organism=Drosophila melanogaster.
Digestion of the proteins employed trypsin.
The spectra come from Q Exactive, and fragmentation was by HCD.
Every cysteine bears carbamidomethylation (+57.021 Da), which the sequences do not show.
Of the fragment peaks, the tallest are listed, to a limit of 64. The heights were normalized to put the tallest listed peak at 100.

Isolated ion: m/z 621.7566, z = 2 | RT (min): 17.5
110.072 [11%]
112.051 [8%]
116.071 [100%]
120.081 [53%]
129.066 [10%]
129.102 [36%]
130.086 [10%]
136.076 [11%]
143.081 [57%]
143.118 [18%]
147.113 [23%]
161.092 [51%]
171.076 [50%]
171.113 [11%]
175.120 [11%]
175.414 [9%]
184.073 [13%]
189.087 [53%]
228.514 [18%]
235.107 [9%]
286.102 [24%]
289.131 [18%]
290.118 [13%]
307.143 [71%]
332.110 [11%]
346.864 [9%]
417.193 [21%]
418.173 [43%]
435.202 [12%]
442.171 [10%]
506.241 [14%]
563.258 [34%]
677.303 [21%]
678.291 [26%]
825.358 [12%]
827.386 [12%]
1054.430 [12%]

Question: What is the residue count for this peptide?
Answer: Its length is 11 residues.

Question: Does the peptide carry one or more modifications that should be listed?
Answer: No, nothing to report.

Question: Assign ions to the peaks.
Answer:
| m/z | ion |
|---|---|
| 147.113 | y1 +K |
| 307.143 | y2 +C |
| 435.202 | y3 +Q |
| 506.241 | y4 +A |
| 563.258 | y5 +G |
| 677.303 | y6 +N |
| 1054.430 | y9 +DDF |
| 189.087 | b2 +ST |
| 129.102 | y1-H2O |
| 130.086 | y1-NH3 |
| 289.131 | y2-H2O |
| 290.118 | y2-NH3 |
| 417.193 | y3-H2O |
| 418.173 | y3-NH3 |
| 171.076 | b2-H2O |
| 286.102 | b3-H2O |
| 161.092 | a2 |
| 129.066 | int GA |
| 332.110 | int TDD |
| 120.081 | Imm-F |

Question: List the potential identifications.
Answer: STDDFNGAQCK
Estimated confidence: almost certain
Other candidates: none close

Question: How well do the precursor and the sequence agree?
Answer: Referenced to the computed m/z of 621.7564, the error is +0.3 ppm.

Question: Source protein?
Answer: Tat-binding protein-1 (Rpt5, Q9XZC3), residues 379 to 389.